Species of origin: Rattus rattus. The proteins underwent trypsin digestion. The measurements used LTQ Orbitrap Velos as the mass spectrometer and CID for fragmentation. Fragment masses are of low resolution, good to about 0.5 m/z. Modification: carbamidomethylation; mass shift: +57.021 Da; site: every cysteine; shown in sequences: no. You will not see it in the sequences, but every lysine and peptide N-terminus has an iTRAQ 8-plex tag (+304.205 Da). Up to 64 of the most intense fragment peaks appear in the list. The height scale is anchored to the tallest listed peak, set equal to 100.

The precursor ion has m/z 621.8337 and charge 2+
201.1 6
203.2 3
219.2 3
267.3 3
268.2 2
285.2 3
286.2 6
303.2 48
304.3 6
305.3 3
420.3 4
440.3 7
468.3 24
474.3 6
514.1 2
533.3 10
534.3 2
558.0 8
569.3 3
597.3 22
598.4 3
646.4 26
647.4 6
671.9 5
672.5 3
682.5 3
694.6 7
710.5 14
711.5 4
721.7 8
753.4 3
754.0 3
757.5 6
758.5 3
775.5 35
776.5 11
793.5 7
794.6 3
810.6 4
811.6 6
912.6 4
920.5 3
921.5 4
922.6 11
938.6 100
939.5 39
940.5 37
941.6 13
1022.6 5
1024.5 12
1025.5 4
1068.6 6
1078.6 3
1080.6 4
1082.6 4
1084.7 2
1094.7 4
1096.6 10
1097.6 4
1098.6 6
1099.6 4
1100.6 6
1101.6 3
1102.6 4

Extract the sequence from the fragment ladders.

The precursor, m/z 621.8337 with charge state 2+, has neutral mass 1241.653 Da.

Stepping through the y ions from the C-terminus, beginning from water plus a proton (19.018):
y2 303.2: +284.2 = a gap (could be F + H, or H + M(+15.99), or Q + R, in either order)
y4 533.3: +230.1 = a gap (could be D + D, or E + T, or M + V, in either order)
y5 646.4: +113.1 = L/I
y6 775.5: +129.1 = E
The last y ion falls 467.2 short of MH+, which corresponds to Y with the terminal +304.21

The b ions, taken from the N-terminus, build up from a proton (1.007):
b1 468.3: +467.3 = Y with the terminal +304.21
b2 597.3: +129.0 = E
b3 710.5: +113.2 = L/I
b4 811.6: +101.1 = T
b6 1068.6: +257.0 = a gap (could be A + W, or C(+57.02) + P, or E + Q, or R + T, in either order)
Difference between MH+ less water and the last b ion: 156.0 = R

Given the precursor mass, the b ion at 811.6 and the y ion at 303.2 break bonds that are 128.9 apart: E
Given the precursor mass, the b ion at 1068.6 and the y ion at 303.2 break bonds that are 128.1 apart: Q

Peptide matched to the spectrum: YEITEQR, computed mass 1241.656 Da. The mass differences alone cannot distinguish L from I.

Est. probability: 0.99
Matched peaks: 303.2 -> y2, 533.3 -> y4, 267.3 -> y4^2, 646.4 -> y5, 775.5 -> y6, 468.3 -> b1, 597.3 -> b2, 710.5 -> b3, 811.6 -> b4, 1068.6 -> b6, 285.2 -> y2-H2O, 286.2 -> y2-NH3, 757.5 -> y6-H2O, 793.5 -> b4-H2O, 922.6 -> b5-H2O, 440.3 -> a1, 569.3 -> a2, 682.5 -> a3, 534.3 -> y4 iso1, 598.4 -> b2 iso1, 647.4 -> y5 iso1, 711.5 -> b3 iso1, 776.5 -> y6 iso1, 794.6 -> b4-H2O iso1